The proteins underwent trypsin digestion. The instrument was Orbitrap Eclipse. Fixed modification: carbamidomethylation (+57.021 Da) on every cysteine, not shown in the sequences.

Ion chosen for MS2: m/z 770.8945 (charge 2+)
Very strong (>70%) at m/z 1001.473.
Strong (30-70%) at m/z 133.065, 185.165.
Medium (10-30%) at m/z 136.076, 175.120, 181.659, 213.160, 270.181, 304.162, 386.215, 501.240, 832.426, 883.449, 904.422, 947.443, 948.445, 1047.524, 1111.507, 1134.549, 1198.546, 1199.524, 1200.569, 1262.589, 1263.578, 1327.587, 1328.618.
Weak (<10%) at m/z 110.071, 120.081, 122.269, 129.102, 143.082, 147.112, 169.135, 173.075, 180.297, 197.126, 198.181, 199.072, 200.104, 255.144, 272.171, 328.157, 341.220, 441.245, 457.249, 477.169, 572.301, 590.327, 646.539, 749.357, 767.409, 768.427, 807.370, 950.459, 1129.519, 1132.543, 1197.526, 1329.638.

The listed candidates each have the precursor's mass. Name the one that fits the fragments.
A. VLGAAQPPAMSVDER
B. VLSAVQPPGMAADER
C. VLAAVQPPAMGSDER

Answer: A, VLGAAQPPAMSVDER. Matches among the b and y ions: 11 for A, 4 for B and 4 for C.

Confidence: firm
Labelled peaks: 143.08 = int AA, 175.12 = y1, 185.17 = a2, 200.10 = int AQ, 213.16 = b2, 270.18 = b3, 304.16 = y2, 341.22 = b4, 501.24 = y9 2+, 807.37 = y7, 904.42 = y8, 1001.47 = y9, 1200.57 = y11, 1328.62 = y13